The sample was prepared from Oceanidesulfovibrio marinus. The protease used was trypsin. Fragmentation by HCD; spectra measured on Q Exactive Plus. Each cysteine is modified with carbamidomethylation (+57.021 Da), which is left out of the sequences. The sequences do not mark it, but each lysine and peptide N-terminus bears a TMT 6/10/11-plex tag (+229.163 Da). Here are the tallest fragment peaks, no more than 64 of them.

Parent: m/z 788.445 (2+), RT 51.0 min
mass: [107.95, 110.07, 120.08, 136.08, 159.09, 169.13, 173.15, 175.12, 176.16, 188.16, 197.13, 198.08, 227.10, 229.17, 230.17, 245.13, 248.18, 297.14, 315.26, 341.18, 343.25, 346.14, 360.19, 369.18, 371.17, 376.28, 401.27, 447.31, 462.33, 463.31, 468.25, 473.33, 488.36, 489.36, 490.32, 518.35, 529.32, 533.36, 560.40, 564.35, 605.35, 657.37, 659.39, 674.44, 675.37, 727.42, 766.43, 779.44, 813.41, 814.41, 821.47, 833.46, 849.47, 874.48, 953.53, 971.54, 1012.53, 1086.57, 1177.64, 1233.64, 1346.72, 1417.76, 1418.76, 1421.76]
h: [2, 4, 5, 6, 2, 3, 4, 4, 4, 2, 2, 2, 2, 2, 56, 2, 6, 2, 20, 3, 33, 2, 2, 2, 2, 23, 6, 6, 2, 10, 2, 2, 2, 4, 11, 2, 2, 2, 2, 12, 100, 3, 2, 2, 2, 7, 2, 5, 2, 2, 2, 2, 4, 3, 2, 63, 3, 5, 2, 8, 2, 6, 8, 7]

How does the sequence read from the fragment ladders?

For the precursor at m/z 788.445 in charge state 2+, the neutral mass is 1574.875 Da.

Series: y; read from: C-terminus; start: water plus a proton (19.018):
y1 376.28: +357.26 = K(+229.16)
y2 463.31: +87.03 = S
y3 564.35: +101.04 = T
y4 727.42: +163.07 = Y
y5 874.48: +147.06 = F
y6 971.54: +97.06 = P
y7 1086.57: +115.03 = D
y8 1233.64: +147.07 = F
Delta mass, final y ion to intact peptide (MH+): 342.24 = L/I with the terminal +229.16

b series (read from the N-terminus; start 1.007, a proton):
b1 343.25: +342.24 = L/I with the terminal +229.16
b2 490.32: +147.07 = F
b3 605.35: +115.03 = D
b5 849.47: +244.12 = a gap (could be F + P, or L/I + M, in either order)
b6 1012.53: +163.06 = Y
Taking water and the last b ion from MH+ leaves 545.34 = a stretch that the mass alone does not identify

The peptide matched here is IFDPFYTSK; its mass is calculated as 1574.875 Da. Telling L from I takes more than these masses.

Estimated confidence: 99%
Ion assignments: F immonium = 120.08, Y immonium = 136.08, tag ion = 230.17, PF internal = 245.13, a1 = 315.26, b1 = 343.25, y1 = 376.28, a2 = 462.33, y2 = 463.31, b2 = 490.32, y3 = 564.35, b3 = 605.35, y4 = 727.42, prec-H2O^2 = 779.44, b5 = 849.47, y5 = 874.48, y6-H2O = 953.53, y6 = 971.54, b6 = 1012.53, y7 = 1086.57, y8 = 1233.64